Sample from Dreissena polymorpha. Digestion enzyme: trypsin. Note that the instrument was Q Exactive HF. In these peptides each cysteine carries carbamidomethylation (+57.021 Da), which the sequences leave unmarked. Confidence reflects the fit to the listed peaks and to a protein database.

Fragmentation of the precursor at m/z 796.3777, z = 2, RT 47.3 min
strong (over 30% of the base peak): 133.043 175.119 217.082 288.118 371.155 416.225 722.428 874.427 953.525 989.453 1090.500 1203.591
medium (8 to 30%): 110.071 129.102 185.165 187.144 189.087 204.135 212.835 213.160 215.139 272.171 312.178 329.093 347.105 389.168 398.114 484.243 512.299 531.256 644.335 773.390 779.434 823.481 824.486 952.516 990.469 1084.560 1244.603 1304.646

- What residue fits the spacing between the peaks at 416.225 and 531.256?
  Difference 115.031, in line with aspartate (D) (residue mass 115.027).

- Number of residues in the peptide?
  15 residues in total.

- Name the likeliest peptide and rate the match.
  SEATLTDTELDGSPR (0.99)

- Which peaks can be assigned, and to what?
  y1 175.12
internal TL-28 187.14
a2 189.09
internal TL 215.14
b2 217.08
y2 272.17
b3 288.12
b4-18 371.16
b4 389.17
y4 416.23
b5-18 484.24
y5 531.26
y6 644.34
y8 874.43
y9 989.45
y10 1090.50
y11 1203.59

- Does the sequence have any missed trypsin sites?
  None.

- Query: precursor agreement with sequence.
  The calculated value is m/z 796.3759, and the resulting error is +2.2 ppm.

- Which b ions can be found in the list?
  b2, b3 and b4.

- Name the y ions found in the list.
  y1, y2, y4, y5, y6, y8, y9, y10 and y11.